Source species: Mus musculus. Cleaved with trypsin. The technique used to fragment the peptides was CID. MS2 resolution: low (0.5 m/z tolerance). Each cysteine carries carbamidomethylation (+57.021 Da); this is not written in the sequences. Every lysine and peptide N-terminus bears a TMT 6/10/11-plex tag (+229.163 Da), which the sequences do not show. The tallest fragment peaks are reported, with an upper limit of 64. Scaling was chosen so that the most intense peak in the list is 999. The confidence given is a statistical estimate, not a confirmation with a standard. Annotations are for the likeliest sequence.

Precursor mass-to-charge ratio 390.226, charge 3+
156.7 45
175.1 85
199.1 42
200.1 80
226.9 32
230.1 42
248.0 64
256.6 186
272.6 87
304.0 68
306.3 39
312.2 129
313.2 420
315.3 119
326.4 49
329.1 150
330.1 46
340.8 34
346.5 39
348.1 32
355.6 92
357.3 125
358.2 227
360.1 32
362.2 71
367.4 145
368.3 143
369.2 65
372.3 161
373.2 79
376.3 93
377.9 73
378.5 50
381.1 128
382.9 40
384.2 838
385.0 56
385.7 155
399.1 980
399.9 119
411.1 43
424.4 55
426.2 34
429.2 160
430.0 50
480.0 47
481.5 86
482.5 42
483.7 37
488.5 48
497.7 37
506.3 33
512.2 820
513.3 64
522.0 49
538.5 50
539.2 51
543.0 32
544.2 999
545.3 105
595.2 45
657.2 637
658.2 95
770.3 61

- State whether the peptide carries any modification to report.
  No, none to report.

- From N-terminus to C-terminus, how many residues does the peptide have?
  Peptide length = 8 residues.

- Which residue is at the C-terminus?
  It is arginine (R).

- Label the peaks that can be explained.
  {"175.1": "y1", "312.2": "y2", "399.1": "y3", "200.1": "y3²⁺", "512.2": "y4", "256.6": "y4²⁺", "313.2": "y5²⁺", "429.2": "b2", "544.2": "b3", "272.6": "b3²⁺", "657.2": "b4", "329.1": "b4²⁺", "770.3": "b5", "385.7": "b5²⁺", "497.7": "b7²⁺", "381.1": "y3-H2O", "384.2": "precursor-H2O³⁺", "399.9": "y3 iso1", "430.0": "b2 iso1", "513.3": "y4 iso1", "545.3": "b3 iso1", "658.2": "b4 iso1"}

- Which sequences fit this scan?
  AQDLLSHR
Confidence in the match: very high